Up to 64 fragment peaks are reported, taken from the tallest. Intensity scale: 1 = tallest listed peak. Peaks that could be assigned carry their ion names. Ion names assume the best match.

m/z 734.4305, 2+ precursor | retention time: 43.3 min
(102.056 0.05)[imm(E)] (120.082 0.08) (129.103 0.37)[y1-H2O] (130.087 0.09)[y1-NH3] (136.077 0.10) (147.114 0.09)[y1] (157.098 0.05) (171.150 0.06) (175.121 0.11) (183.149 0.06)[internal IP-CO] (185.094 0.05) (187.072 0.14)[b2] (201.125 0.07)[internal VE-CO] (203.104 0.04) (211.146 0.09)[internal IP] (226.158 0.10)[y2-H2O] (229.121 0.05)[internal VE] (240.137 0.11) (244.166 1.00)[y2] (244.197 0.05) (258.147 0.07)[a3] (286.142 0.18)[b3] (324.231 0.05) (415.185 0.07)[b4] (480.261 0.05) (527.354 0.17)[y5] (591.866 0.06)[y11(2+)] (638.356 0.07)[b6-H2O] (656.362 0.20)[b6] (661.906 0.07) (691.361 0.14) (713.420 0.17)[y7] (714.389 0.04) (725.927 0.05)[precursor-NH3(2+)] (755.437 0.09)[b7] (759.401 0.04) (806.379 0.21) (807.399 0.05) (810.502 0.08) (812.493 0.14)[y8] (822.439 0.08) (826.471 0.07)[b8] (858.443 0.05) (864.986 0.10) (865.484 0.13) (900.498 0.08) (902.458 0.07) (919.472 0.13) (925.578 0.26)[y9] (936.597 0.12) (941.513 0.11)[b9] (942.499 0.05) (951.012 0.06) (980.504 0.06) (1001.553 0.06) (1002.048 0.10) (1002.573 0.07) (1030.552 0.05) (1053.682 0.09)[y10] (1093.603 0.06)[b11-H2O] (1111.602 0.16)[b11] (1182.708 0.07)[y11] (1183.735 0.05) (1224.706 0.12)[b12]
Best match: DAVEKLVADLGIPK (prob. 0.99)
Theoretical neutral mass: 1466.8344 Da | Error: +8.2 ppm | Backbone bonds with an ion: 11 of 13 | Protein: Iron-containing alcohol dehydrogenase (GFC01_00340, A0A6N7IL94) | Protein positions: 326-339 | Neutral mass: 1466.846 Da | Specificity: one end was not made by the enzyme

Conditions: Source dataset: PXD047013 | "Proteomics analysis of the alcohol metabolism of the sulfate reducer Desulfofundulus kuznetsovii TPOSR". Sampled organism(s): Desulfofundulus sp. TPOSR. Experimental condition: strain: TPOSR (DSM 110707); genome: GCF_011393055.1; material: cells; treatment: lactate (20 mM) as electron donor; time: mid-exponential phase. Digested with trypsin. Acquisition details: instrument Orbitrap Exploris 480, fragmentation HCD.